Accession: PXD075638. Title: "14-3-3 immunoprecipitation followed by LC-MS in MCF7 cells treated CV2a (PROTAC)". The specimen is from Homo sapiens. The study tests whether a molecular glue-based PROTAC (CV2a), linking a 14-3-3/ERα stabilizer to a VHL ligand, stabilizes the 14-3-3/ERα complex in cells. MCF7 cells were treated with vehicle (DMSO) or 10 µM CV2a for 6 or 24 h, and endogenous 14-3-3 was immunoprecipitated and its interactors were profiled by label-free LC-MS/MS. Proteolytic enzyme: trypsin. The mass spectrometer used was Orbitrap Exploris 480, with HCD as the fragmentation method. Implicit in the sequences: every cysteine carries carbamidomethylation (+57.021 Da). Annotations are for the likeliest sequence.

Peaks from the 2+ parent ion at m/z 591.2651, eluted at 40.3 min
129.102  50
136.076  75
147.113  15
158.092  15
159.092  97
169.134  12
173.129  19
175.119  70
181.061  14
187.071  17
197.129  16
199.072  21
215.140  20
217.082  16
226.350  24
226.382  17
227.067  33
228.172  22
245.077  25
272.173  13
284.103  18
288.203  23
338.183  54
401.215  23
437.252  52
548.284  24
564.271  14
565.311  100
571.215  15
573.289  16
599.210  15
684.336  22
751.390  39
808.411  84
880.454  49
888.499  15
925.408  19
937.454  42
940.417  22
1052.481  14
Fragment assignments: 136.076 immonium Y, 158.092 y1-NH3, 159.092 immonium W, 175.119 y1, 187.071 int(EG), 217.082 a2, 227.067 b2-H2O, 245.077 b2, 338.183 y2, 437.252 y3, 548.284 y4-NH3, 565.311 y4, 599.210 b5-H2O, 751.390 y5, 808.411 y6, 937.454 y7, 1052.481 y8
Candidate sequences:
1. EDEGWQVYR [99%]
Mods: none | Precursor mass error: +0.6 ppm | Matched intensity: 62% | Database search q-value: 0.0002 | Taxon: Homo sapiens | Observed mass: 1180.516 Da | Residues the ladder does not order: none